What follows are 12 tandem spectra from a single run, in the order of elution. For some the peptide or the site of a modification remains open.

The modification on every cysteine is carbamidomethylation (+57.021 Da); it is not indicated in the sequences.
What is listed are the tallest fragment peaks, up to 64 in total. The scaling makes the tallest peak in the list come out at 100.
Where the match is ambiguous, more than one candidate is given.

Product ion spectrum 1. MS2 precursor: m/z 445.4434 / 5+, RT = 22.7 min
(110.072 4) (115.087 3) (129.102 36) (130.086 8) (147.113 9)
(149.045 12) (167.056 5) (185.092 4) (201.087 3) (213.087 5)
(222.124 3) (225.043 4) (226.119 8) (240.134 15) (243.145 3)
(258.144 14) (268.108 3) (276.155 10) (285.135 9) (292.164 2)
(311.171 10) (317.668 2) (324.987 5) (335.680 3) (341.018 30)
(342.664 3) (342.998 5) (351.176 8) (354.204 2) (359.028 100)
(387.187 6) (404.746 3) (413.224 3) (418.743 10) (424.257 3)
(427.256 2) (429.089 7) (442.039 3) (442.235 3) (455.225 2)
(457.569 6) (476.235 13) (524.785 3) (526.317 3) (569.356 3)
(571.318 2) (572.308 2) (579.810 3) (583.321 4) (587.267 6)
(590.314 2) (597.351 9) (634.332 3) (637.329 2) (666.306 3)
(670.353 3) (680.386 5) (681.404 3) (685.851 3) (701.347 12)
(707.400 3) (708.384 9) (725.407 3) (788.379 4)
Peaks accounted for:
mz,ion
147.11,y1 +K
276.16,y2 +E
476.24,y4 +AE
701.35,y6 +PQ
351.18,y6^2
788.38,y7 +S
579.81,y10^2 +KNK
637.33,y11^2 +D
685.85,y12^2 +P
457.57,y12^3
427.26,b7^2
583.32,b15^3
129.10,y1-H2O
130.09,y1-NH3
258.14,y2-H2O
387.19,y3-H2O
587.27,y5-NH3
342.66,y6-NH3^2
240.13,b2-NH3
311.17,b3-NH3
424.26,b4-NH3
418.74,b7-NH3^2
524.79,b9-NH3^2
442.04,prec-NH3^5
455.23,int(PDKN)
526.32,int(LKFH)
670.35,int(PDKNKS)
110.07,immonium H
Call: KQALKFHPDKNKSPQAEEK 99%
Molecular formula: C98H159N29O30 | Explained intensity: 42% | Species: Homo sapiens

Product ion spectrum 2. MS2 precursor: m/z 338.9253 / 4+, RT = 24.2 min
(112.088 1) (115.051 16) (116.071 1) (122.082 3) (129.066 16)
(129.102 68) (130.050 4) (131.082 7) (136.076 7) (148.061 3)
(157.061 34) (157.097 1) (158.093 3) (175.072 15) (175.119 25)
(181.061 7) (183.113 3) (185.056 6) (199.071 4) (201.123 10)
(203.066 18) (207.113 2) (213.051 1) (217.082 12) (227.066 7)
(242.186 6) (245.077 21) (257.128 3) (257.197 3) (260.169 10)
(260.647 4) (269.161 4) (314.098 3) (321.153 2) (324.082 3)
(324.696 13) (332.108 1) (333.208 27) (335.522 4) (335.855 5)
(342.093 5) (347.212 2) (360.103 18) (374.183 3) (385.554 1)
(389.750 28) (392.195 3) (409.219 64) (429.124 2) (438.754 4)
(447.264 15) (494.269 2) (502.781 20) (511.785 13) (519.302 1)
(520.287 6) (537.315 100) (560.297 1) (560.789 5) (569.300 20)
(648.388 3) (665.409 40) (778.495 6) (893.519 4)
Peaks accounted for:
mz,ion
175.12,y1 +R
409.22,y3 +AY
537.32,y4 +K
269.16,y4^2
665.41,y5 +K
333.21,y5^2
778.50,y6 +I
389.75,y6^2
260.17,y6^3
893.52,y7 +D
447.26,y7^2
511.79,y8^2 +E
569.30,y9^2 +D
129.07,b2 +GA
158.09,y1-NH3
321.15,y2-NH3
392.20,y3-NH3
519.30,y4-H2O
520.29,y4-NH3
260.65,y4-NH3^2
648.39,y5-NH3
324.70,y5-NH3^2
438.75,y7-NH3^2
502.78,y8-H2O^2
560.30,y9-H2O^2
560.79,y9-NH3^2
175.07,int(SD-CO)
185.06,int(SD-H2O)
203.07,int(SD)
217.08,int(DE-CO)
227.07,int(DE-H2O)
242.19,int(IK)
245.08,int(DE)
257.20,int(KK)
314.10,int(SDE-H2O)
332.11,int(SDE)
342.09,int(DED-H2O)
360.10,int(DED)
112.09,immonium R-NH3
136.08,immonium Y
Call: GASDEDIKKAYR 70%; alternatively GASDEDLKKAYR 25%
Leucine and isoleucine cannot be told apart here.

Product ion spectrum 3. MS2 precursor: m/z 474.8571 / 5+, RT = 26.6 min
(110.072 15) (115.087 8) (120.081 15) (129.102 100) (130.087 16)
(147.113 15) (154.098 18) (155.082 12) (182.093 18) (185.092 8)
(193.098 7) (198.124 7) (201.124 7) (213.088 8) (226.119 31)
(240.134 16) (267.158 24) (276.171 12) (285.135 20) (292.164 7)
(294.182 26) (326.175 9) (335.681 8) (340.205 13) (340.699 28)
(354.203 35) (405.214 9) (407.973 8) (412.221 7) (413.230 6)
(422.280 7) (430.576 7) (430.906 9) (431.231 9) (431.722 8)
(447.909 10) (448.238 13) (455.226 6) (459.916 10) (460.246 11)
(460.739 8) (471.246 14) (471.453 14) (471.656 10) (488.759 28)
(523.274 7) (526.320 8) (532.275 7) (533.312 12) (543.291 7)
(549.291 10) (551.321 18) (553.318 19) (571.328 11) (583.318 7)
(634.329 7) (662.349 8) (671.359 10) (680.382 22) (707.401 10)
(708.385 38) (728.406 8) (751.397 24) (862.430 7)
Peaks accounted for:
mz,ion
147.11,y1 +K
294.18,y2 +F
422.28,y3 +K
551.32,y4 +E
751.40,y6 +AE
488.76,y8^2 +PQ
326.18,y8^3
532.28,y9^2 +S
549.29,y14^3
129.10,y1-H2O
130.09,y1-NH3
276.17,y2-H2O
533.31,y4-H2O
267.16,y4-H2O^2
662.35,y5-H2O
862.43,y7-NH3
431.23,y7-H2O^2
431.72,y7-NH3^2
523.27,y9-H2O^2
182.09,b2-H2O
571.33,b5-NH3
707.40,b6-H2O
708.39,b6-NH3
354.20,b6-H2O^2
460.25,b8-H2O^2
460.74,b8-NH3^2
471.45,prec-NH3^5
185.09,int(SP)
198.12,int(PQ-CO)
213.09,int(PD)
226.12,int(PQ)
285.14,int(FH)
405.21,int(EKF)
413.23,int(KFH)
455.23,int(PDKN)
583.32,int(PDKNK)
110.07,immonium H
120.08,immonium F
471.66,prec-NH3^5+i
Call: QALKFHPDKNKSPQAEEKFK 90%
Molecular formula: C107H168N30O31 | Explained intensity: 69% | Species: Homo sapiens

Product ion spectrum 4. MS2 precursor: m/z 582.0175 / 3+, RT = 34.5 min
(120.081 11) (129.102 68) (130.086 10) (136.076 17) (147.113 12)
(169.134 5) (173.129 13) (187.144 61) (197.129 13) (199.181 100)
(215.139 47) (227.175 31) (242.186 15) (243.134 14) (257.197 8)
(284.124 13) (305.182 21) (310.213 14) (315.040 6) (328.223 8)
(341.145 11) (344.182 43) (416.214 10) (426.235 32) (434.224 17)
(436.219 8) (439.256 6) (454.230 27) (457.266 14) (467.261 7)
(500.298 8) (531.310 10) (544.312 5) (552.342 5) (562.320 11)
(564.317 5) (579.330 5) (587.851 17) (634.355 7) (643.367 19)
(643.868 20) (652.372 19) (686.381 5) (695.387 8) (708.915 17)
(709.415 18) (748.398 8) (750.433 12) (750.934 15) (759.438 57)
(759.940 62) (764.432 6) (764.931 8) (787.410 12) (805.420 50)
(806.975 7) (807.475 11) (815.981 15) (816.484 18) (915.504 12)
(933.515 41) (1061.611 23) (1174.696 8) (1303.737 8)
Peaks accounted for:
mz,ion
147.11,y1 +K
305.18,y3 +GT
434.22,y4 +E
562.32,y5 +K
748.40,y6 +W
805.42,y7 +G
933.52,y8 +K
467.26,y8^2
1061.61,y9 +K
531.31,y9^2
1174.70,y10 +I
587.85,y10^2
1303.74,y11 +E
652.37,y11^2
708.92,y12^2 +I
759.44,y13^2 +T
815.98,y14^2 +L
227.18,b2 +IL
328.22,b3 +T
129.10,y1-H2O
130.09,y1-NH3
416.21,y4-H2O
544.31,y5-H2O
787.41,y7-H2O
915.50,y8-H2O
643.37,y11-H2O^2
750.43,y13-H2O^2
806.98,y14-H2O^2
310.21,b3-H2O
552.34,b5-H2O
199.18,a2
187.14,int(LT-CO)
197.13,int(LT-H2O)
215.14,int(LT)
242.19,int(IK)
243.13,int(IE)
257.20,int(KK)
344.18,int(TIE)
457.27,int(LTIE)
500.30,int(KKGW)
643.87,y11-H2O^2+i
709.42,y12^2+i
750.93,y13-H2O^2+i
759.94,y13^2+i
807.48,y14-H2O^2+i
816.48,y14^2+i
Call: ILTIEIKKGWKEGTK 99%
Molecular formula: C81H138N20O22 | Explained intensity: 84% | Species: Homo sapiens

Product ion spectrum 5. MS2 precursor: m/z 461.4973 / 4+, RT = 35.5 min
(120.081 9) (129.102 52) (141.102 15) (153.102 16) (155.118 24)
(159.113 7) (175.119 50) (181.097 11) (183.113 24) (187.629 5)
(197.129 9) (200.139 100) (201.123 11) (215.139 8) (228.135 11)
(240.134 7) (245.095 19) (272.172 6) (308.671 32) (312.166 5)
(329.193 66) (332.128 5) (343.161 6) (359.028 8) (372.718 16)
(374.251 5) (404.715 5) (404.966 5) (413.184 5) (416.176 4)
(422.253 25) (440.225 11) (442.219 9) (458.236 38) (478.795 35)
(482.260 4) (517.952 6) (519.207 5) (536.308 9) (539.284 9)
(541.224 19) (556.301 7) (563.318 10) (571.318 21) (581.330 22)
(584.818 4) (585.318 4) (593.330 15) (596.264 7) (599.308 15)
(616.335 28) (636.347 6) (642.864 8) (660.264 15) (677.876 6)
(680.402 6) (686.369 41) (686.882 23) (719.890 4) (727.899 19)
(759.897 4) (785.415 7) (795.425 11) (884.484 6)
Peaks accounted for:
mz,ion
175.12,y1 +R
616.34,y5
308.67,y5^2
372.72,y6^2 +K
422.25,y7^2 +V
478.80,y8^2 +I
536.31,y9^2 +D
593.33,y10^2 +N
642.86,y11^2 +V
759.90,y13^2 +M[Oxidation]S
539.28,y14^3 +P
404.72,y14^4
228.14,b2 +NI
599.31,y5-NH3
584.82,y10-NH3^2
727.90,y13-CH4SO^2
200.14,a2
245.10,int(PM[Oxidation])
332.13,int(PM[Oxidation]S)
343.16,int(NDI)
416.18,int(SVND)
660.26,int(PM[Oxidation]SVND)
404.97,y14^4+i
585.32,y10-NH3^2+i
Call: NIPM[Oxidation]SVNDIVKPGMRR 99%
Molecular formula: C77H135N25O23S2 | Explained intensity: 44% | Species: Homo sapiens

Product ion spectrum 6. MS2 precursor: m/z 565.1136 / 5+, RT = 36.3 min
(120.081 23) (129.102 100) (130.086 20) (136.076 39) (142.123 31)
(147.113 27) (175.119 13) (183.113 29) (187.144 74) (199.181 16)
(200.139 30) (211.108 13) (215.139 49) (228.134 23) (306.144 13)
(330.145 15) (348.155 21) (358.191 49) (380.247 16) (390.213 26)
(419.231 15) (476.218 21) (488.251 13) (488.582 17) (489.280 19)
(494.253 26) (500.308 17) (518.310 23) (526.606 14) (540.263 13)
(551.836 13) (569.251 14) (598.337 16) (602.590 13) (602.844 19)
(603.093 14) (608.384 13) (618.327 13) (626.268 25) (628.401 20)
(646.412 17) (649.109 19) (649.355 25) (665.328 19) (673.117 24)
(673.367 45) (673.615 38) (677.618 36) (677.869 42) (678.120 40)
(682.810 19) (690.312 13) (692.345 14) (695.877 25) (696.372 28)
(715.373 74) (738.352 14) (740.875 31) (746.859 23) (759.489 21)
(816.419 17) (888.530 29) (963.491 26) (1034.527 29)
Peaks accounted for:
mz,ion
147.11,y1 +K
390.21,y3 +GW
518.31,y4 +K
646.41,y5 +K
759.49,y6 +I
380.25,y6^2
888.53,y7 +E
551.84,y9^2 +TI
608.38,y10^2 +L
228.13,b2 +LN
682.81,b12^2
746.86,b13^2 +K
129.10,y1-H2O
130.09,y1-NH3
211.11,b2-NH3
738.35,b13-NH3^2
200.14,a2
136.08,immonium Y
Call: LNADGRSYRSEDKILTIEIKKGWK via the M+1 peak 90%
Molecular formula: C125H206N36O38 | Explained intensity: 29% | Species: Homo sapiens

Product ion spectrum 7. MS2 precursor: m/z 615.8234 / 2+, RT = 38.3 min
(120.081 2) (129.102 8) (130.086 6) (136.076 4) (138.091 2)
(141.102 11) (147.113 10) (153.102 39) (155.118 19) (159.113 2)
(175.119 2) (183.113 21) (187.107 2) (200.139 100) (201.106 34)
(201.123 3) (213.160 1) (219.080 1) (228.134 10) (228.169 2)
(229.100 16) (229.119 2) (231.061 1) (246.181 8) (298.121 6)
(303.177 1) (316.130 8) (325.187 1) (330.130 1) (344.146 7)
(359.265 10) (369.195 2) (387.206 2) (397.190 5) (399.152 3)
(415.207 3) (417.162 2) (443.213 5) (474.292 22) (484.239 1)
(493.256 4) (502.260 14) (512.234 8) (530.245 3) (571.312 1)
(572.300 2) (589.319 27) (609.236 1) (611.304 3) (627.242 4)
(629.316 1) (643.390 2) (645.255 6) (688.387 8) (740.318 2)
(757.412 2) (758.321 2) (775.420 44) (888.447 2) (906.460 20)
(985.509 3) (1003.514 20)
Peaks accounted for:
mz,ion
147.11,y1 +K
246.18,y2 +V
359.27,y3 +I
474.29,y4 +D
589.32,y5 +N[Deamidated]
688.39,y6 +V
775.42,y7 +S
906.46,y8 +M
1003.51,y9 +P
502.26,y9^2
228.13,b2 +NI
325.19,b3 +P
129.10,y1-H2O
130.09,y1-NH3
228.17,y2-H2O
571.31,y5-H2O
757.41,y7-H2O
888.45,y8-H2O
985.51,y9-H2O
493.26,y9-H2O^2
200.14,a2
159.11,int(SV-CO)
187.11,int(SV)
201.11,int(PM-CO)
201.12,int(DI-CO)
213.16,int(IV)
219.08,int(MS)
229.10,int(PM)
229.12,int(DI)
231.06,int(N[Deamidated]D)
298.12,int(PMS-H2O)
316.13,int(PMS)
330.13,int(VN[Deamidated]D)
344.15,int(N[Deamidated]DI)
417.16,int(SVN[Deamidated]D)
443.21,int(VN[Deamidated]DI)
645.26,int(PMSVN[Deamidated]D)
Call: NIPMSVN[Deamidated]DIVK 99%
Molecular formula: C53H91N13O18S | Explained intensity: 74% | Species: Homo sapiens

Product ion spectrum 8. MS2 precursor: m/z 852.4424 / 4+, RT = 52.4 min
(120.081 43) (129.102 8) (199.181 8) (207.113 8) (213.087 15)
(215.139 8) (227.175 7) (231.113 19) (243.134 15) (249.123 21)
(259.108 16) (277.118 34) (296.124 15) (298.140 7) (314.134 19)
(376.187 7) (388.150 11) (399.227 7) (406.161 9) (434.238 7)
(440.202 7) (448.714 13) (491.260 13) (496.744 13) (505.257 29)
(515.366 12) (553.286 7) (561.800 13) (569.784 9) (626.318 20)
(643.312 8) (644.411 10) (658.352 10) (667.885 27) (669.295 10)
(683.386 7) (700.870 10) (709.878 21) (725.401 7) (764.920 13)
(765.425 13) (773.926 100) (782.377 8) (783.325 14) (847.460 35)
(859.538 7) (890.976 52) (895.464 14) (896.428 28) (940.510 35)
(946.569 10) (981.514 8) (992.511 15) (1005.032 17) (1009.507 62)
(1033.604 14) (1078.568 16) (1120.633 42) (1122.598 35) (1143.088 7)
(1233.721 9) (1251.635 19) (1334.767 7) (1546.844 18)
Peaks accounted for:
mz,ion
515.37,y4
644.41,y5 +E
859.54,y7 +SK
946.57,y8 +S
1033.60,y9 +S
1120.63,y10 +S
1233.72,y11 +I
1334.77,y12 +T
667.89,y12^2
725.40,y13^2 +D
1546.84,y14 +P
773.93,y14^2
847.46,y15^2 +F
890.98,y16^2 +S
940.51,y17^2 +V
1005.03,y18^2 +E
1078.57,y19^2 +F
1143.09,y20^2 +E
896.43,b8
448.71,b8^2
1009.51,b9 +L
505.26,b9^2
1122.60,b10 +I
561.80,b10^2
1251.64,b11 +E
626.32,b11^2
129.10,y1-H2O
764.92,y14-H2O^2
440.20,b8-NH3^2
496.74,b9-NH3^2
553.29,b10-NH3^2
981.51,a9
199.18,int(LL-CO)
213.09,int(PD)
215.14,int(TI)
227.18,int(LL)
243.13,int(IE)
249.12,int(EF-CO)
259.11,int(EF-H2O)
277.12,int(EF)
296.12,int(PDT-H2O)
314.13,int(PDT)
376.19,int(FEV)
388.15,int(EFE-H2O)
399.23,int(GDLL)
406.16,int(EFE)
669.30,int(PDQRGD)
120.08,immonium F
765.43,y14-H2O^2+i
Call: NPDQRGDLLIEFEVSFPDTISSSSKEVLRK 99%
Molecular formula: C149H240N40O51 | Explained intensity: 85% | Species: Homo sapiens

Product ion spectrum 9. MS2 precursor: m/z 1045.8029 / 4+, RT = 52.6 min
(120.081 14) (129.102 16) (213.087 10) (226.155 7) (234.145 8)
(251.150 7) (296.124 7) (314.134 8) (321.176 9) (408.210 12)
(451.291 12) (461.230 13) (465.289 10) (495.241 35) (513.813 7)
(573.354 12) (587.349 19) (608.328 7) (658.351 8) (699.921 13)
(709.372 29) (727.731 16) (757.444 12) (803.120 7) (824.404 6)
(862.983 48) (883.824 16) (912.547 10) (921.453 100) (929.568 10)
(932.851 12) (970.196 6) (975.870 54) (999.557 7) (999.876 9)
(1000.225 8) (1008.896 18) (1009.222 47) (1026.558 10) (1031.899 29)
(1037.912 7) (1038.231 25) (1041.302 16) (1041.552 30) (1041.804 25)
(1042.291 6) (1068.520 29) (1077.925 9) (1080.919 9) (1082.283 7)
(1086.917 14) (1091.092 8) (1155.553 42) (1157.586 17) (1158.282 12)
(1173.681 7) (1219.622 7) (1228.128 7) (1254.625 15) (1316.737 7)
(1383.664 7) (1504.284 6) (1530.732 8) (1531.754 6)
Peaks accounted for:
mz,ion
234.15,y2 +SK
321.18,y3 +S
408.21,y4 +S
495.24,y5 +S
608.33,y6 +I
709.37,y7 +T
824.40,y8 +D
921.45,y9 +P
461.23,y9^2
1068.52,y10 +F
1155.55,y11 +S
1254.63,y12 +V
1383.66,y13 +E
1530.73,y14 +F
1228.13,y22^2
929.57,b8
465.29,b8^2
513.81,b9^2 +P
1173.68,b10 +F
587.35,b10^2
699.92,b12^2 +PK
862.98,b15^2 +NPD
1091.09,b19^2
727.73,b19^3
803.12,b21^3 +LL
883.82,b23^3 +IE
932.85,b24^3 +F
975.87,b25^3 +E
1008.90,b26^3 +V
1086.92,b28^3 +SF
129.10,y1-H2O
1219.62,y22-NH3^2
912.55,b8-NH3
1316.74,b23-NH3^2
1041.30,prec-NH3^4
213.09,int(PD)
226.16,int(PK)
296.12,int(PDT-H2O)
314.13,int(PDT)
120.08,immonium F
1009.22,b26^3+i
1041.55,prec-NH3^4+i
1041.80,prec-NH3^4+2i
Call: RRIIGYGLPFPKNPDQRGDLLIEFEVSFPDTISSSSK via the M+1 peak 90%
Molecular formula: C189H296N50O57 | Explained intensity: 78% | Species: Homo sapiens

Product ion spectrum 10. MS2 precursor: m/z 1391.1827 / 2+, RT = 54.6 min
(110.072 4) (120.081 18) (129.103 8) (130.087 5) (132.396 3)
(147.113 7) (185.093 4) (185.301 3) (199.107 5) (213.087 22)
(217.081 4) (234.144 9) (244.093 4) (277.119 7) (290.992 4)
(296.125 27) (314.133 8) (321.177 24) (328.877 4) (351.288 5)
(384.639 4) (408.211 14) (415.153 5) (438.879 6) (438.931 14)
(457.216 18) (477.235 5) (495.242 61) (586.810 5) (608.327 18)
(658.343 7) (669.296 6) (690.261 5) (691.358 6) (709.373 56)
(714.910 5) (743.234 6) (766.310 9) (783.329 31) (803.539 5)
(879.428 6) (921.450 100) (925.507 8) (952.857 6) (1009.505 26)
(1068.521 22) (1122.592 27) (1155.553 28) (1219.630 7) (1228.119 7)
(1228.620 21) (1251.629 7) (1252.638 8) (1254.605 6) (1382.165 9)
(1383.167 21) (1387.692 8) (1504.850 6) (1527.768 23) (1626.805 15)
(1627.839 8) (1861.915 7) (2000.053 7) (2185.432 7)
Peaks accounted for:
mz,ion
147.11,y1 +K
234.14,y2 +S
321.18,y3 +S
408.21,y4 +S
495.24,y5 +S
608.33,y6 +I
709.37,y7 +T
921.45,y9 +PD
1068.52,y10 +F
1155.55,y11 +S
1254.61,y12 +V
1228.12,y22^2
783.33,b7
1009.51,b9 +LL
1122.59,b10 +I
1251.63,b11 +E
1527.77,b13 +FE
1626.81,b14 +V
129.10,y1-H2O
130.09,y1-NH3
477.24,y5-H2O
691.36,y7-H2O
766.31,b7-NH3
1382.17,prec-H2O^2
185.09,int(PD-CO)
213.09,int(PD)
217.08,int(DT)
244.09,int(DQ)
277.12,int(EF)
296.13,int(PDT-H2O)
314.13,int(PDT)
457.22,int(DQRG)
669.30,int(PDQRGD)
120.08,immonium F
1252.64,b11+i
Call: NPDQRGDLLIEFEVSFPDTISSSSK 99%
Molecular formula: C121H189N31O44 | Explained intensity: 76% | Species: Homo sapiens

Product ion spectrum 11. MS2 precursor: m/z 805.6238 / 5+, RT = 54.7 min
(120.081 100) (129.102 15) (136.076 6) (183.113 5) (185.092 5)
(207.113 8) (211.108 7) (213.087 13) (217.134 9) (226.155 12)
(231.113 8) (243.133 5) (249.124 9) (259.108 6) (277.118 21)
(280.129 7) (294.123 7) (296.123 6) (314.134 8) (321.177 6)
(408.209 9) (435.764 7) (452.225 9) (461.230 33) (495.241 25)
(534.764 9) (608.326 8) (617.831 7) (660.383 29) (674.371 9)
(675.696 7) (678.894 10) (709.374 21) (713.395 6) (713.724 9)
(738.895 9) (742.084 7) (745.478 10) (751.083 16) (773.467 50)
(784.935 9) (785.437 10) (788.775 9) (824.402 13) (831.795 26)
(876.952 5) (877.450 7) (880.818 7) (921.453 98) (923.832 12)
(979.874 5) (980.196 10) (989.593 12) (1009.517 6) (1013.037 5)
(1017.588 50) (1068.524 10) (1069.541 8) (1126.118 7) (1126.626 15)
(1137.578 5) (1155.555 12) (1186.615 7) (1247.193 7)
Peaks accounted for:
mz,ion
321.18,y3 +SSK
408.21,y4 +S
495.24,y5 +S
608.33,y6 +I
709.37,y7 +T
824.40,y8 +D
921.45,y9 +P
461.23,y9^2
1068.52,y10 +F
534.76,y10^2
1155.56,y11 +S
660.38,b6
773.47,b7 +L
435.76,b8^2 +P
1017.59,b9 +F
678.89,b12^2 +PKN
784.94,b14^2 +PD
1013.04,b18^2
675.70,b18^3
713.40,b19^3 +L
1126.12,b20^2 +L
751.08,b20^3
788.78,b21^3 +I
1247.19,b22^2 +E
831.80,b22^3
880.82,b23^3 +F
923.83,b24^3 +E
129.10,y1-H2O
452.23,y9-H2O^2
745.48,a7
989.59,a9
185.09,int(PD-CO)
213.09,int(PD)
226.16,int(PK)
243.13,int(IE)
249.12,int(EF-CO)
259.11,int(EF-H2O)
277.12,int(EF)
296.12,int(PDT-H2O)
314.13,int(PDT)
120.08,immonium F
136.08,immonium Y
713.72,b19^3+i
785.44,b14^2+i
1126.63,b20^2+i
Call: RIIGYGLPFPKNPDQRGDLLIEFEVSFPDTISSSSK via the M+1 peak 90%
Molecular formula: C183H284N46O56 | Explained intensity: 85% | Species: Homo sapiens

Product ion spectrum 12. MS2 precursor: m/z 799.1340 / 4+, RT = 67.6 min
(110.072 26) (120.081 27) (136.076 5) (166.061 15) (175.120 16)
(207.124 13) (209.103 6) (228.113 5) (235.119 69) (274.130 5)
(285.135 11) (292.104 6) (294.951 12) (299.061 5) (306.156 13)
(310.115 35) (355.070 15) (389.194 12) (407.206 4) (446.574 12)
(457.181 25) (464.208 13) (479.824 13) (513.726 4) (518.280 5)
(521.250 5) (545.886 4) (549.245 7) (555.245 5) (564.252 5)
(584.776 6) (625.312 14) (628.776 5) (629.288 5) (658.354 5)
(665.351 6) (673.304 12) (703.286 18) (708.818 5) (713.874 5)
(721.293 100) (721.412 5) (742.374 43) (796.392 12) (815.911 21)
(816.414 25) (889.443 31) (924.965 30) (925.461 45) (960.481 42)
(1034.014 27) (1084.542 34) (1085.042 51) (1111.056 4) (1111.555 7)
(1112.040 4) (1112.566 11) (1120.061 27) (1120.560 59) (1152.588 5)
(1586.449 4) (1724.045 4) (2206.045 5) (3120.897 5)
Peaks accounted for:
mz,ion
175.12,y1 +R
713.87,y12^2
742.37,y13^2 +G
815.91,y14^2 +F
889.44,y15^2 +F
924.97,y16^2 +A
960.48,y17^2 +A
1034.01,y18^2 +F
1084.54,y19^2 +T
1120.06,y20^2 +A
549.25,b4
721.29,b6 +GD
513.73,b9^2 +PHA
564.25,b10^2 +T
673.30,b12^2 +FA
708.82,b13^2 +A
518.28,y4-NH3
665.35,y5-NH3
1111.06,y20-H2O^2
1111.56,y20-NH3^2
703.29,b6-H2O
555.25,b10-H2O^2
628.78,b11-H2O^2
521.25,a4
207.12,int(PH-CO)
209.10,int(HA)
235.12,int(PH)
285.14,int(FH)
306.16,int(PHA)
310.12,int(HGD)
407.21,int(PHAT)
457.18,int(FHGD)
625.31,int(PHATFA)
110.07,immonium H
120.08,immonium F
136.08,immonium Y
816.41,y14^2+i
925.46,y16^2+i
1085.04,y19^2+i
1120.56,y20^2+i
Call: YTFHGDPHATFAAFFGGSNPFEIFFGRR 90%
Molecular formula: C153H201N39O38 | Explained intensity: 82% | Species: Homo sapiens

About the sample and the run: The sample under study is from Homo sapiens. Cleaved with trypsin. Peptide fragmentation: HCD.